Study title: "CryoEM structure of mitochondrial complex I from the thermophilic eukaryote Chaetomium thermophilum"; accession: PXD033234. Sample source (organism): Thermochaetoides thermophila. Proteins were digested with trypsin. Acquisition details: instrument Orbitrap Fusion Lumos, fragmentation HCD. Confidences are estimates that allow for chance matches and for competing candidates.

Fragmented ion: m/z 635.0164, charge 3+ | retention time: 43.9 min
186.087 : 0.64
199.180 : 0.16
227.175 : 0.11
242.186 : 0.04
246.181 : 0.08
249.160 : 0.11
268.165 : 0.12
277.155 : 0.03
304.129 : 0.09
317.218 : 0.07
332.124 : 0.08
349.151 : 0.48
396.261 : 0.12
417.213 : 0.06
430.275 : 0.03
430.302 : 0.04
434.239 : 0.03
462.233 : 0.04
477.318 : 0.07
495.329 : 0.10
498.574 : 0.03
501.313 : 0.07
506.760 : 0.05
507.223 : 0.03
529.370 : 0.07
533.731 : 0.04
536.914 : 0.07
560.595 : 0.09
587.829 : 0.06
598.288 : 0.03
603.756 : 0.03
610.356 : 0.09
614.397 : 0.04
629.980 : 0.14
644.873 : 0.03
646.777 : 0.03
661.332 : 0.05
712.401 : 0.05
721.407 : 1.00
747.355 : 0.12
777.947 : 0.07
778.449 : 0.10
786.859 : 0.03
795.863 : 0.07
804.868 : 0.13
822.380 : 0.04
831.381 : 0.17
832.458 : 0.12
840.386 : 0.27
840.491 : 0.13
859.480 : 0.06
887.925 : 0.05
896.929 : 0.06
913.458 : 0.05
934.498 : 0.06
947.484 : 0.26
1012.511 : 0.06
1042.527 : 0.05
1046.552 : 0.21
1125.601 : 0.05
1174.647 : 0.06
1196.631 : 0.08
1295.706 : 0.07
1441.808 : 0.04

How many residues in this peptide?
Peptide length = 18 residues.

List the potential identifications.
GQYIPGLKVN[+0.9840]GMDVLAVK - very high

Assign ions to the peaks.
721.407 y14++ | 186.087 b2+ | 349.151 b3+ | 947.484 y9+ | 1046.552 y10+ | 268.165 int. IPG | 396.261 int. PGLK | 832.458 y8+ | 249.160 int. YI-CO | 495.329 int. PGLKV | 778.449 y15++ isotope | 610.356 int. PGLKVN[+0.9840] | 332.124 b3-NH3+ | 246.181 y2+ | 777.947 y15++ | 317.218 y3+ | 529.370 y5+ | 859.480 y16++ | 1174.647 y11+ | 587.829 y11++ | 712.401 y14-H2O++ | 1441.808 y14+ | 242.186 int. LK | 462.233 b4+ | 430.302 y4+ | 434.239 a4+ | 277.155 int. YI

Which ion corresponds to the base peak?
Peak m/z 721.407 -> y14++: the last 14 residues (PGLKVNGMDVLAVK), charge 2+.

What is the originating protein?
Pyruvate dehydrogenase E1 component subunit alpha, mitochondrial (CTHT_0069820, G0SHF3, Chaetomium thermophilum), residues 265 to 282.